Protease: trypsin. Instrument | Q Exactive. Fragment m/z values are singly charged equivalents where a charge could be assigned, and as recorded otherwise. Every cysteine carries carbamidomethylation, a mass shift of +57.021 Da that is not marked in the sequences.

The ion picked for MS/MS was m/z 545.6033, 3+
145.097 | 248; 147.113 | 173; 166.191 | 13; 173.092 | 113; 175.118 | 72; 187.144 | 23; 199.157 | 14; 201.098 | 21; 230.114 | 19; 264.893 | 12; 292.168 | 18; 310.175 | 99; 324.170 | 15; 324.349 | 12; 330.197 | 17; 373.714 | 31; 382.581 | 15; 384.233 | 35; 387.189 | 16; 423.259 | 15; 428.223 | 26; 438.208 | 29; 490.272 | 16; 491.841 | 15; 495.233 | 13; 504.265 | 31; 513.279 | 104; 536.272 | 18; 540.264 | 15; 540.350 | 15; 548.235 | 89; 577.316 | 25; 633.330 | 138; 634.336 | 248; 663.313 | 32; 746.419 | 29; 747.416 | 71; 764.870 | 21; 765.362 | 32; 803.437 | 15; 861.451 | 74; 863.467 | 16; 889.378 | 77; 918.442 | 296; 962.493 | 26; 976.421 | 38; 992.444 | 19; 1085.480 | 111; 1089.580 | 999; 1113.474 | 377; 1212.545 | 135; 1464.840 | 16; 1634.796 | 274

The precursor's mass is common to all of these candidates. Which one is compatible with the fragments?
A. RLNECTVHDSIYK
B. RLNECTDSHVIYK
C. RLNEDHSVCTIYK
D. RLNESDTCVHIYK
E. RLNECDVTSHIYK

B fits best.

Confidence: confident
Marked peaks: 147.113 [y1], 292.168 [y2-18], 310.175 [y2], 330.197 [y5^2], 373.714 [y6^2], 384.233 [b3], 423.259 [y3], 513.279 [b4], 548.235 [b9-18^2], 663.313 [b11^2], 746.419 [y6], 861.451 [y7], 889.378 [b7], 962.493 [y8], 976.421 [b8], 1085.480 [a9], 1113.474 [b9], 1212.545 [b10], 1634.796 [prec]